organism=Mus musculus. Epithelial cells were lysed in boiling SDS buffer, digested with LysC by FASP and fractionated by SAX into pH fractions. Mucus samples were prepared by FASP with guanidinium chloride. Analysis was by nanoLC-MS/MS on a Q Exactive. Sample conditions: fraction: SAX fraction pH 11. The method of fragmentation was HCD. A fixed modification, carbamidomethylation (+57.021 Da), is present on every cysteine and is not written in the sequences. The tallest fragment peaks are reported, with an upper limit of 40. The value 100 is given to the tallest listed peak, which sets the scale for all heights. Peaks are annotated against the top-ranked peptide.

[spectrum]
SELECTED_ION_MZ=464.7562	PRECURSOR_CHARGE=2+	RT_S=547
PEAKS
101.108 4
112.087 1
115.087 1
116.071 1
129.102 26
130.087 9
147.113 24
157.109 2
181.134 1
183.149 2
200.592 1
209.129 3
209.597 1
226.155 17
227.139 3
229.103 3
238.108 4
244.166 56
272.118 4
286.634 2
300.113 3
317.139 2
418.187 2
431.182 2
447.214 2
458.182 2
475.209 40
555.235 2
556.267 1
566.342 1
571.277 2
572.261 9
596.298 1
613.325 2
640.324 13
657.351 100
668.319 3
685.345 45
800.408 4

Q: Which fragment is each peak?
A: y1 +K at 147.113, y2 +P at 244.166, b2 +RC at 317.139, b3 +T at 418.187, b4 +G at 475.209, b4^2 at 238.108, b5 +P at 572.261, b5^2 at 286.634, b6 +L at 685.345, y1-H2O at 129.102, y1-NH3 at 130.087, y2-H2O at 226.155, y2-NH3 at 227.139, b2-NH3 at 300.113, b4-NH3 at 458.182, b4-H2O^2 at 229.103, b5-NH3 at 555.235, b6-NH3 at 668.319, a4 at 447.214, a6 at 657.351, immonium K at 101.108, immonium R-NH3 at 112.087

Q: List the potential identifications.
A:
  RCTGPLPK | almost certain

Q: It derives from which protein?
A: Sorting nexin-9 (Snx9, Q91VH2), residues 426 to 433.

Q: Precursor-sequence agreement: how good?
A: +2.0 ppm, based on a calculated m/z of 464.7553.

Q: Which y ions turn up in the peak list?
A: y1 and y2.

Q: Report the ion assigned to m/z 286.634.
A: The signal at m/z 286.634 is annotated b5^2: the first 5 residues (RCTGP), charge 2+.